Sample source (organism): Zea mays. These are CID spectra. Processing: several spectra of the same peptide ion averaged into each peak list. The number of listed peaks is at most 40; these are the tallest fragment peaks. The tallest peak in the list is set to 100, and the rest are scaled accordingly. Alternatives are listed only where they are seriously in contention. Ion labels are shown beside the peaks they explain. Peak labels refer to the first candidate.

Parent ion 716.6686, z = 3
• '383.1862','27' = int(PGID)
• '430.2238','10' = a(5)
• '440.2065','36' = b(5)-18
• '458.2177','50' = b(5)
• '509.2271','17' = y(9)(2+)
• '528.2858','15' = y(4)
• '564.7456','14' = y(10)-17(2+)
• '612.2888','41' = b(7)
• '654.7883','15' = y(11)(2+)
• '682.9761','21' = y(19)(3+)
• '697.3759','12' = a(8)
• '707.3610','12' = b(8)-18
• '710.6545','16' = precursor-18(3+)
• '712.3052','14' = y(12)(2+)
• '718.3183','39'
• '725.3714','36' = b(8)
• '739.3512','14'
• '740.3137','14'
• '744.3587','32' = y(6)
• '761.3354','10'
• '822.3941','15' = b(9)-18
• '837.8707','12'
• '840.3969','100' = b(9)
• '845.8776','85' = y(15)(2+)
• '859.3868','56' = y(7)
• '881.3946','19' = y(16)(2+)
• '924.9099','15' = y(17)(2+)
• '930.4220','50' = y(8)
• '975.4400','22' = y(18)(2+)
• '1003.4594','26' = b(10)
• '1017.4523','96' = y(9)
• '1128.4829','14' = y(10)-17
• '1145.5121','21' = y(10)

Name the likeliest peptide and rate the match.
TPTSAPGIDYQSADSEHLMK [0.95]; alternatively PTTSAPGIDYQSADSEHLMK [0.05]
The order of two neighbouring residues is in doubt.